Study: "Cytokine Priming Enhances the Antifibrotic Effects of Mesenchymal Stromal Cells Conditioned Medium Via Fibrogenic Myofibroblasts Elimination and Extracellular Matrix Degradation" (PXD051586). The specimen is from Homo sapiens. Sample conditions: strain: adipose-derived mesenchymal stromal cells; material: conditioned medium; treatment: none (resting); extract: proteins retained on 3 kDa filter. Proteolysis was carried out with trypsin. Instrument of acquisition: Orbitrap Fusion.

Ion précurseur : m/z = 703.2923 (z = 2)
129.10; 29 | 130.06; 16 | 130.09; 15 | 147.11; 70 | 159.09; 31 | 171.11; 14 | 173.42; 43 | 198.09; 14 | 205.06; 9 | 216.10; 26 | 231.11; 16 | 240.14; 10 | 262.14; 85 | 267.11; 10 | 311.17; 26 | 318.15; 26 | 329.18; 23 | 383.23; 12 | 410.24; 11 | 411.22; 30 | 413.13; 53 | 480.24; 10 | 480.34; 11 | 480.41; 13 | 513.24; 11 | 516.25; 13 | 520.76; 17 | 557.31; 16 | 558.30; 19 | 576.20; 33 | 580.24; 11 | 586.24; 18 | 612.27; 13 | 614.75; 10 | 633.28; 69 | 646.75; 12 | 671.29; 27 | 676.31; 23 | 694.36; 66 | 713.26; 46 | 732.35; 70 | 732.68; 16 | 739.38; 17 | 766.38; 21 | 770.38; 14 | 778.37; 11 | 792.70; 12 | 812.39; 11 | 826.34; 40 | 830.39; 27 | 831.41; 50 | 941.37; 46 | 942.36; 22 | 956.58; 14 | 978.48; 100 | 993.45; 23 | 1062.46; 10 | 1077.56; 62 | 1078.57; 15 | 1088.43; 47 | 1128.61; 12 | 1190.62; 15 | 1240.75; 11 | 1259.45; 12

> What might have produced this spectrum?
LGM[Oxidation]FDLHYC[Trioxidation]DK
ID confidence: probable, 90%

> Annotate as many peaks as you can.
ion	m/z
y1-18	129.10
y1-17	130.09
y1	147.11
b2	171.11
y2	262.14
b3	318.15
y3	413.13
int. FDLH	513.24
b5-64	516.25
y4	576.20
b5	580.24
y10-64^2	614.75
y10^2	646.75
p-64^2	671.29
y5	713.26
b7-18	812.39
y6	826.34
b7	830.39
y7	941.37
b8	993.45
y8	1088.43

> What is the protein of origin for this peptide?
Alpha-1-antiproteinase (SERPINA1, P34955, Bos taurus), residues 246 to 256.

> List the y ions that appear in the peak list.
y1, y2, y3, y4, y5, y6, y7, y8 and y10.

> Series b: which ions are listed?
b2, b3, b5, b7 and b8.